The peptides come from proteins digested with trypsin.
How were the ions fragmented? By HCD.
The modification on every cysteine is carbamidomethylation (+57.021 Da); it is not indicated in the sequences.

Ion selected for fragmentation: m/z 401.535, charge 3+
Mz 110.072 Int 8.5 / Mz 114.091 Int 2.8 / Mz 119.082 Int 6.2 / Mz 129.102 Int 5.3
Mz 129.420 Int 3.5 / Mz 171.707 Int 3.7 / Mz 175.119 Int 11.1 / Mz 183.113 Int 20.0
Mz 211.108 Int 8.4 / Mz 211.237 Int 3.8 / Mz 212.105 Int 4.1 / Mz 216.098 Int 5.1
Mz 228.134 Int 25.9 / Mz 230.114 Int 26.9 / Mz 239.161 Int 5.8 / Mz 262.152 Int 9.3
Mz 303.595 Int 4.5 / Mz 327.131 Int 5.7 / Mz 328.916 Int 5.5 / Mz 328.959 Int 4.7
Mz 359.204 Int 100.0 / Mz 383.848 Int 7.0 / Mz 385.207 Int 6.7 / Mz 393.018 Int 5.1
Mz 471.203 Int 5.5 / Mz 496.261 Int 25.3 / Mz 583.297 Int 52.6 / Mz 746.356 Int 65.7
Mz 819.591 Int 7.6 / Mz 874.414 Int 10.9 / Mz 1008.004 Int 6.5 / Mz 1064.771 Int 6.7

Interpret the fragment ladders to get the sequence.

The precursor sits at m/z 401.535 with charge 3+, so the neutral mass is 1201.583 Da.

Beginning at water plus a proton (19.018), read the y ions from the C-terminus:
y1 175.119: +156.101 = R
y2 262.152: +87.033 = S
y3 359.204: +97.052 = P
y4 496.261: +137.057 = H
y5 583.297: +87.036 = S
y6 746.356: +163.059 = Y
y7 874.414: +128.058 = Q
From the last y ion up to MH+: 328.18 = a gap of unknown composition

These steps get as far as {328.18}QYSHPSR, leaving the gaps open.

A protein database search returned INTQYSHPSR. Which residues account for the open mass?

Gap 328.18 -> INT (328.175)
Whole peptide: calculated 1201.584 Da, measured 1201.583.

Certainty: near certain, 99%
Fragment matches:
immonium H 110.072
y1 175.119
b2-NH3 211.108
TQ-H2O internal 212.105
NT internal 216.098
b2 228.134
TQ internal 230.114
y2 262.152
y3 359.204
y4 496.261
y5 583.297
y6 746.356
y7 874.414